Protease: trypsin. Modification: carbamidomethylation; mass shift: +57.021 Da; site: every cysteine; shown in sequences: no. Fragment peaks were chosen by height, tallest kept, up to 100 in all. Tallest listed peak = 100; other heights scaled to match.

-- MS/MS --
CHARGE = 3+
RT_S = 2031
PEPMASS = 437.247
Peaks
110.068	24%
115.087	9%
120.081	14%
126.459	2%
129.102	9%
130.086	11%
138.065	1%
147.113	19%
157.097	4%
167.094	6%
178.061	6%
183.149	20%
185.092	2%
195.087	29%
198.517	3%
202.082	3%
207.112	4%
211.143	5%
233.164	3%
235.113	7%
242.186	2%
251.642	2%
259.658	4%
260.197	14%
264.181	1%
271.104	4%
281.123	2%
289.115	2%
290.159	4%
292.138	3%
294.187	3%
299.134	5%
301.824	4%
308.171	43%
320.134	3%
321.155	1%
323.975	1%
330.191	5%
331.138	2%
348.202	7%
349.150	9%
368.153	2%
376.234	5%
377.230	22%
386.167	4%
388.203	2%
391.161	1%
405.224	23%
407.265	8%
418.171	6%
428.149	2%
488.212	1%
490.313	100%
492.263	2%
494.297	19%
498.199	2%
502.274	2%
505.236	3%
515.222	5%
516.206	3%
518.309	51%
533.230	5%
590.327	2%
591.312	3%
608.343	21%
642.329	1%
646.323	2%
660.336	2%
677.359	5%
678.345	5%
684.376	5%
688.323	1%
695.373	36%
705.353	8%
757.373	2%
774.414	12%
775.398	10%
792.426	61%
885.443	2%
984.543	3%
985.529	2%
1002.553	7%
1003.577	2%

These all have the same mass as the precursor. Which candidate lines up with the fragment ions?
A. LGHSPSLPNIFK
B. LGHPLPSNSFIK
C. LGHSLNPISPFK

Candidate B: LGHPLPSNSFIK. Looking at matched b and y ions, we get 6 for A, 12 for B and 4 for C.

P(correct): 0.99
Ions assigned: 147.11 y1 +K; 260.20 y2 +I; 407.27 y3 +F; 494.30 y4 +S; 608.34 y5 +N; 695.37 y6 +S; 792.43 y7 +P; 1002.55 y9 +PL; 308.17 b3 +LGH; 405.22 b4 +P; 518.31 b5 +L; 259.66 b5^2; 129.10 y1-H2O; 130.09 y1-NH3; 242.19 y2-H2O; 590.33 y5-H2O; 591.31 y5-NH3; 677.36 y6-H2O; 678.35 y6-NH3; 774.41 y7-H2O; 775.40 y7-NH3; 388.20 y7-NH3^2; 984.54 y9-H2O; 985.53 y9-NH3; 290.16 b3-H2O; 684.38 b7-H2O; 377.23 a4; 490.31 a5; 157.10 int. PS-CO; 167.09 int. GH-CO; 183.15 int. PL-CO; 185.09 int. PS; 195.09 int. GH; 202.08 int. SN; 211.14 int. PL; 271.10 int. SNS-H2O; 281.12 int. PSN-H2O; 289.12 int. SNS; 292.14 int. GHP; 299.13 int. PSN; 331.14 int. NSF-H2O; 348.20 int. HPL; 349.15 int. NSF; 386.17 int. PSNS; 646.32 int. PSNSFI; 120.08 imm. F